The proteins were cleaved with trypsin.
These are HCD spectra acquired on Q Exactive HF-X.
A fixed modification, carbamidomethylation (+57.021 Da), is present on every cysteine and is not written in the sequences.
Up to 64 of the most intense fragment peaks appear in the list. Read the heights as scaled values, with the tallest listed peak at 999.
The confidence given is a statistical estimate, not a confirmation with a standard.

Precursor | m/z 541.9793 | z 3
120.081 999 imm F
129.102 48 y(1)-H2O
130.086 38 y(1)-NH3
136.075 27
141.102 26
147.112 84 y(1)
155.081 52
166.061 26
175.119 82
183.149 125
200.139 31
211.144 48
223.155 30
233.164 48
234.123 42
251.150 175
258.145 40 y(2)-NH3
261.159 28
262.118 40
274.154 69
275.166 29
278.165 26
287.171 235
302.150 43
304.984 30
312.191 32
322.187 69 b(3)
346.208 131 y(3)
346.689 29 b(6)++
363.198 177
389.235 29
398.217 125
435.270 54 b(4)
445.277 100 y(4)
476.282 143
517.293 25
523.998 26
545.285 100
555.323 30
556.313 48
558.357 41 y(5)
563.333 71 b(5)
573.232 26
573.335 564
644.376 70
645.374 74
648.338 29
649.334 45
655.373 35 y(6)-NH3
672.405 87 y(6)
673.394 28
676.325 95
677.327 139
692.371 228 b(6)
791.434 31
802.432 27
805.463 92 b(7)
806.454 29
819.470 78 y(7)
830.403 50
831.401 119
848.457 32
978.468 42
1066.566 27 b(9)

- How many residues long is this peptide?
  It has 14 residues.

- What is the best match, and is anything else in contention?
  ALHLQEIFNLVAQK
Confidence in the match: 99%